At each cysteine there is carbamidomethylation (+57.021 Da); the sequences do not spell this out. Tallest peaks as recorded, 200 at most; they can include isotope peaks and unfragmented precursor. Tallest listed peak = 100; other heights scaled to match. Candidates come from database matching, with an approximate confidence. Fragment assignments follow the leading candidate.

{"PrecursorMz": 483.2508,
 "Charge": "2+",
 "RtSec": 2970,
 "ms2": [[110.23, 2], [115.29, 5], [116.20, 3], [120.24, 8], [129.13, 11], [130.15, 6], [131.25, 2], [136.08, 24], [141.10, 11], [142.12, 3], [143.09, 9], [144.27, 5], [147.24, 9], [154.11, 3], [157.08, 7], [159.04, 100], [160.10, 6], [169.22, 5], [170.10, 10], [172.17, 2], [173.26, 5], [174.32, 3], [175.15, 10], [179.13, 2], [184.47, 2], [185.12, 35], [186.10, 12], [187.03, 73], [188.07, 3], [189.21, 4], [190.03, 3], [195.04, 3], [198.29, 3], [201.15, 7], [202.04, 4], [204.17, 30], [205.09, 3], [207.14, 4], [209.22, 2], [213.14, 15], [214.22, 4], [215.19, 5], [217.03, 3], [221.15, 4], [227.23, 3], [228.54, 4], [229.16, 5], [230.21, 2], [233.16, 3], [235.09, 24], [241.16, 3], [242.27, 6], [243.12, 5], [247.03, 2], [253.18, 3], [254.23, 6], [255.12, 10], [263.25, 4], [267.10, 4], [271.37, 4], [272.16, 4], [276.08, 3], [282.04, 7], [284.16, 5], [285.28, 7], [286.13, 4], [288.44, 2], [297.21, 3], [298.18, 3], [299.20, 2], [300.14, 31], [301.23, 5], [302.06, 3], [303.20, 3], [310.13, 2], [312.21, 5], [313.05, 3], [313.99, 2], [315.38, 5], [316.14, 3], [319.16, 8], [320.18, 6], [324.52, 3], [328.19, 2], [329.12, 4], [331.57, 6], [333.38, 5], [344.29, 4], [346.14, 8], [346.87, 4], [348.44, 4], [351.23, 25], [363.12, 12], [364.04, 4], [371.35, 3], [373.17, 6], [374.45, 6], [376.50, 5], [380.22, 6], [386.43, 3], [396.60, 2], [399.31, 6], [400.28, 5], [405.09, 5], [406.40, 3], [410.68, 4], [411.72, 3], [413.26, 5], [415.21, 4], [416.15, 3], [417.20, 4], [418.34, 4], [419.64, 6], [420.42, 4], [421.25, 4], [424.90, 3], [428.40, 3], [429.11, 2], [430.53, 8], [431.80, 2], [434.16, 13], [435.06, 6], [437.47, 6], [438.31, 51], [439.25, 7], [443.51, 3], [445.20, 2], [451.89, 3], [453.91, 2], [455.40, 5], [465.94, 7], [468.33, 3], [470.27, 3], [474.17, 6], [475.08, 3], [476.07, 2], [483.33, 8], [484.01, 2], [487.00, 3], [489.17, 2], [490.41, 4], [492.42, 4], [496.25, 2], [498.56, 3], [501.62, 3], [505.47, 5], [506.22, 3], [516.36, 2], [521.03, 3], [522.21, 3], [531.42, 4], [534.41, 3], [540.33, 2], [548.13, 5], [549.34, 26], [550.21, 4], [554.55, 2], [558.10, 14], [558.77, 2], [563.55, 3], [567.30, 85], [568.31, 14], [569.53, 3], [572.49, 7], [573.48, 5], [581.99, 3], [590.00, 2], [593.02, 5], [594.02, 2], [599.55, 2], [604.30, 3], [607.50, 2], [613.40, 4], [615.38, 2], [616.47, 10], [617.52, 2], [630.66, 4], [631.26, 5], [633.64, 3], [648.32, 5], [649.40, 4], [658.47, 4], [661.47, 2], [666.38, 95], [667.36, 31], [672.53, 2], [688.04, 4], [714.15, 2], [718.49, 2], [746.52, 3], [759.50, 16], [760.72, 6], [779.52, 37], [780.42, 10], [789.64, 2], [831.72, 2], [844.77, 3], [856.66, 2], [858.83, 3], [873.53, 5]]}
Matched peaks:
y1-H2O 129.13
y1 147.24
a2 159.04
b2-NH3 170.10
b2 187.03
y2 204.17
b3 300.14
y3 351.23
y4 438.31
y4 13C 439.25
y5-H2O 549.34
y5-H2O 13C 550.21
y5 567.30
y5 13C 568.31
y6 666.38
y6 13C 667.36
y7 779.52
y7 13C 780.42
Proposed peptides:
1. DALVESFGK	0.99
Mods: none | Precursor mass error: +0.5 ppm | Explained intensity: 44% | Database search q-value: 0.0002 | Organism: Methylorubrum extorquens

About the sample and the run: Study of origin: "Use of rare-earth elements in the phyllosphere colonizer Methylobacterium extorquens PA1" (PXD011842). The sample is from Methylorubrum extorquens PA1. Experimental condition: strain: PA1; material: bacterial cells. For digestion, trypsin was used. Fragment spectra were generated by HCD and measured on Orbitrap Fusion. Expect fragment mass errors of up to 0.5 m/z.